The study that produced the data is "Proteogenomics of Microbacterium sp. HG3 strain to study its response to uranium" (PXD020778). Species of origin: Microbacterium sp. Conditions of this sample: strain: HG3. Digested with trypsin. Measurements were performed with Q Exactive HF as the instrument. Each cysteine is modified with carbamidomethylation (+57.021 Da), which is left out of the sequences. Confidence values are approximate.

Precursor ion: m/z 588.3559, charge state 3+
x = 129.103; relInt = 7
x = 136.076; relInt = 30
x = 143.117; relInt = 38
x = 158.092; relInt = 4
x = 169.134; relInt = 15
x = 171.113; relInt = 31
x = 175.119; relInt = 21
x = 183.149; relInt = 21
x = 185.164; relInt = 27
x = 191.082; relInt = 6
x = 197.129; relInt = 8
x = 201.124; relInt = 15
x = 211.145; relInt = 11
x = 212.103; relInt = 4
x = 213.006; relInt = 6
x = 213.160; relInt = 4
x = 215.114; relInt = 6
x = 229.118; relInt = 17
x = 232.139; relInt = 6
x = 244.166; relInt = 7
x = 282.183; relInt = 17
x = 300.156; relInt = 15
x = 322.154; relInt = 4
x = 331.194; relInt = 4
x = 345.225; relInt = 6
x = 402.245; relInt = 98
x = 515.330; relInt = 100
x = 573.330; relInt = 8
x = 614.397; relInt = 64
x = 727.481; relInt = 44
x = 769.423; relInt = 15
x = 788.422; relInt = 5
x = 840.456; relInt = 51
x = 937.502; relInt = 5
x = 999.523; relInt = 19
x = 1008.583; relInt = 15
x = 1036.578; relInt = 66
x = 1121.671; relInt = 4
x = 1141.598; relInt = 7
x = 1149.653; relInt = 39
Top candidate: VEVLRGDAPVLVIGLGR
Match confidence: 99%
Mods: none
Molecular formula: C79H139N23O22
Matched intensity: 73%
Bond coverage: 11 of 16
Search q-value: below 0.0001
Measured neutral mass: 1762.046 Da
Identified fragments: 175.12 [y1] | 232.14 [y2] | 345.23 [y3] | 402.25 [y4] | 515.33 [y5] | 614.40 [y6] | 727.48 [y7] | 229.12 [b2] | 769.42 [b7] | 840.46 [b8] | 937.50 [b9] | 1036.58 [b10] | 1149.65 [b11] | 158.09 [y1-NH3] | 215.11 [y2-NH3] | 201.12 [a2] | 1008.58 [a10] | 1121.67 [a11] | 169.13 [PV-CO internal] | 185.16 [VL-CO internal] | 197.13 [PV internal] | 213.16 [VL internal]
Another precursor seems to contribute: GLELPIAAPNSQGELVR, charge 3, m/z 588.66; its peaks: 171.11 [b2] | 300.16 [b3] | 788.42 [y7] | 999.52 [y9] | 1141.60 [y11]